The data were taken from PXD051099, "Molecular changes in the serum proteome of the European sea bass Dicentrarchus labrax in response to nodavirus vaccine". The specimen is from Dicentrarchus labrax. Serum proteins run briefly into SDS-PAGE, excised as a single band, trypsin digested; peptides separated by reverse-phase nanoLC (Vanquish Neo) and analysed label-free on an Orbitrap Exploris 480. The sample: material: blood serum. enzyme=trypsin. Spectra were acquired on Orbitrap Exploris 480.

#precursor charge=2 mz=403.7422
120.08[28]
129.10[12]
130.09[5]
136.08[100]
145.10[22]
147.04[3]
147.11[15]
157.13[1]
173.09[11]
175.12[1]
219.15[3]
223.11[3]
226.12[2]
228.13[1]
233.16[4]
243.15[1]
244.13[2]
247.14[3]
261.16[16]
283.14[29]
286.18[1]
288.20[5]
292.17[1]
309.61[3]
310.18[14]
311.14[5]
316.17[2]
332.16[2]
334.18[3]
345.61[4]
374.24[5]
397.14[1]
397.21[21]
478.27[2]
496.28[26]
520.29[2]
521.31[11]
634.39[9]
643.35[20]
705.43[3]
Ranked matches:
* TAIFINK, probability 99%
Chemical formula: C38H63N9O10; Monoisotopic mass: 805.4698 Da; Precursor error: +0.1 ppm; Explained intensity: 40%; Cleavages seen: 6 of 6; Organism: Dicentrarchus labrax; Observed mass: 805.470 Da; Residues whose order the peaks leave open: none
Fragment assignments: 120.08 = Imm-F | 129.10 = y1-H2O | 130.09 = y1-NH3 | 145.10 = a2 | 147.11 = y1 | 173.09 = b2 | 243.15 = y2-H2O | 244.13 = y2-NH3 | 261.16 = y2 | 286.18 = b3 | 374.24 = y3 | 521.31 = y4 | 634.39 = y5 | 643.35 = b6-NH3 | 705.43 = y6